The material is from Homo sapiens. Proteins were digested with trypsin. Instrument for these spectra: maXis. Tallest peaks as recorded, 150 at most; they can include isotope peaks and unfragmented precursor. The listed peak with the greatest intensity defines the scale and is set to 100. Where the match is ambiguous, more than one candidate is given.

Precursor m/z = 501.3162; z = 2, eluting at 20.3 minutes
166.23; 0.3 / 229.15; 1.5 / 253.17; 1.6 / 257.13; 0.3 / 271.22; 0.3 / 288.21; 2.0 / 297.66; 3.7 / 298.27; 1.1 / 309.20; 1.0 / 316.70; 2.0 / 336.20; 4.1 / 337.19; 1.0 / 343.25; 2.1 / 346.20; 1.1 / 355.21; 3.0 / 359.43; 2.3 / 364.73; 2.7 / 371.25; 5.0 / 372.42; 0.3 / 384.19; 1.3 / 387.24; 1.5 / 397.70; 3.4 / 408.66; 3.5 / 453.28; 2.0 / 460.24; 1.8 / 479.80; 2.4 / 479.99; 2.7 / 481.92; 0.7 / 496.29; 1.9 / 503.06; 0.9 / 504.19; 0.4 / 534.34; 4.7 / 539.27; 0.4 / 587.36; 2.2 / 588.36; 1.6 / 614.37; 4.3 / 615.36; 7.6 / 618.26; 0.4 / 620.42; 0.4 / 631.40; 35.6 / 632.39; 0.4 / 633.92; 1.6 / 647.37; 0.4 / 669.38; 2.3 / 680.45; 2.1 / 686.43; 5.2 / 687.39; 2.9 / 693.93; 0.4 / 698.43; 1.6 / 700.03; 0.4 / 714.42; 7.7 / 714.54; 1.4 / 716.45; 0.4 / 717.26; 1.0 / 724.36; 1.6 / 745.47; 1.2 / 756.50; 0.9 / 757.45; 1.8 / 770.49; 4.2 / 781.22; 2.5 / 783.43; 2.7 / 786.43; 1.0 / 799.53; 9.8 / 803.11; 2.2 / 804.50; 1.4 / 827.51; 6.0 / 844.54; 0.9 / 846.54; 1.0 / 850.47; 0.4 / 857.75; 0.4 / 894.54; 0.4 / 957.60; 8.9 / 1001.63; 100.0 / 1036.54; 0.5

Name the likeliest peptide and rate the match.
- TLRPFVLR, 0.98

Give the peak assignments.
y2 (288.21) | a3 (343.25) | b3 (371.25) | y4 (534.34) | a5 (587.36) | a5 13C (588.36) | y5-17 (614.37) | b5 (615.36) | y5 (631.40) | a6 (686.43) | b6 (714.42) | b7 (827.51)